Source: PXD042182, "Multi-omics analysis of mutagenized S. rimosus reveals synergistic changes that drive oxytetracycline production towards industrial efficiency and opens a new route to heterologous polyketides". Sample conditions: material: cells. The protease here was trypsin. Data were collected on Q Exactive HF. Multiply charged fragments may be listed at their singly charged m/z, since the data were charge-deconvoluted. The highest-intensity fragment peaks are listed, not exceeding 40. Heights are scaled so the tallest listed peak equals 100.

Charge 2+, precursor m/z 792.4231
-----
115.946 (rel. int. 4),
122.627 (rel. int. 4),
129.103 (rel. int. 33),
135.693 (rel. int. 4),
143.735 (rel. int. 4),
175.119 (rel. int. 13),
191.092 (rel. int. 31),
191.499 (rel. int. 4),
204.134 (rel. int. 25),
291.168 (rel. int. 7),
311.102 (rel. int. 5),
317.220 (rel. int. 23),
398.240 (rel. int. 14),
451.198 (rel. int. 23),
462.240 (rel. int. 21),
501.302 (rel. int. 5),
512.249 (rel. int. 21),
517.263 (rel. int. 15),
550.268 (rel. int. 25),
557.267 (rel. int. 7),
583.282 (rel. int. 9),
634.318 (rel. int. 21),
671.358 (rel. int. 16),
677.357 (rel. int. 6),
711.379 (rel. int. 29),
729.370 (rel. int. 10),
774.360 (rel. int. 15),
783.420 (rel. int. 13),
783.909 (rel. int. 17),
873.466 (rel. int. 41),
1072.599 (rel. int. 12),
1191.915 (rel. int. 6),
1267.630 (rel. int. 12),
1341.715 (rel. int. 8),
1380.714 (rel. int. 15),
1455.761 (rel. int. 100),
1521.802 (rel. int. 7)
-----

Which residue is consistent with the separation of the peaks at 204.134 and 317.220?
The spacing comes out at 113.086. That corresponds to leucine or isoleucine (L/I), residue mass 113.084.

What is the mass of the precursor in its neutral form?
A neutral mass of 1582.832 Da follows from (m/z − 1.00728) × 2.

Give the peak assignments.
y2 (204.134), y3 (317.220), y7 (677.357), y9 (873.466), y11 (1072.599), y14 (1341.715), y14 2+ (671.358), y15 (1455.761), b5 (512.249), b6 (583.282), b7 (711.379), b13 (1267.630), b13 2+ (634.318), b14 (1380.714), y1-H2O (129.103), parent-H2O 2+ (783.420), parent-NH3 2+ (783.909)

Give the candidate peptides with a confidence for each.
#1 KNGPDAKPVASSDIGK - 99%

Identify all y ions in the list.
y2, y3, y7, y9, y11, y14 and y15.

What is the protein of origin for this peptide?
Choline-binding protein (opuBC, A0ABY3Z0R3), residues 139 to 154.

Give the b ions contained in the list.
b5, b6, b7, b13 and b14.

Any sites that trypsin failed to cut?
1 altogether: after K1.